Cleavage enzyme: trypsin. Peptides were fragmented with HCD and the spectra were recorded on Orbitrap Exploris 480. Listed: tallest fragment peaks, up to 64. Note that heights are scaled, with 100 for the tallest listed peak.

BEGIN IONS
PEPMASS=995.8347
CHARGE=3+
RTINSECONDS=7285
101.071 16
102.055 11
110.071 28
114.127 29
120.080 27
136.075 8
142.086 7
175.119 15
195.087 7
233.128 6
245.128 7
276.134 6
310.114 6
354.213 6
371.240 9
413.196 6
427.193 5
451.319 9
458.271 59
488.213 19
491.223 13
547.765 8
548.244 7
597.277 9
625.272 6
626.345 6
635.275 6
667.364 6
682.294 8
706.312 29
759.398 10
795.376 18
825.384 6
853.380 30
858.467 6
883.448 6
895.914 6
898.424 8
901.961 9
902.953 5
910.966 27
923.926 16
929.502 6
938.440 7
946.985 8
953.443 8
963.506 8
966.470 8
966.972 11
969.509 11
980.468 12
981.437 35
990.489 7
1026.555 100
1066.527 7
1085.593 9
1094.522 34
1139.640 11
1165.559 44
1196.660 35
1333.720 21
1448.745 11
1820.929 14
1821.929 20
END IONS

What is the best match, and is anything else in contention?
[+304.2071]-Y[+79.9663]SAFQLAPFQDHGLPAVSVDSPVR [99%]

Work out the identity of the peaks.
imm(Q) 101.071, imm(H) 110.071, imm(F) 120.080, imm(Y) 136.075, y1 175.119, int(HG) 195.087, int(PF) 245.128, int(FQ) 276.134, int(DHG) 310.114, y3-NH3 354.213, y3 371.240, y4 458.271, int(PFQD) 488.213, b1 548.244, int(PFQDH) 625.272, b2 635.275, y13^2 667.364, int(PFQDHG) 682.294, b3 706.312, y7 759.398, a4 825.384, b4 853.380, y8 858.467, y17-H2O^2 901.961, y17^2 910.966, b13^2 923.926, y9 929.502, a5 953.443, b14^2 980.468, b5 981.437, y10 1026.555, a6 1066.527, b6 1094.522, y11 1139.640, b7 1165.559, y12 1196.660, y13 1333.720, y14 1448.745, y17 1820.929, y17 13C 1821.929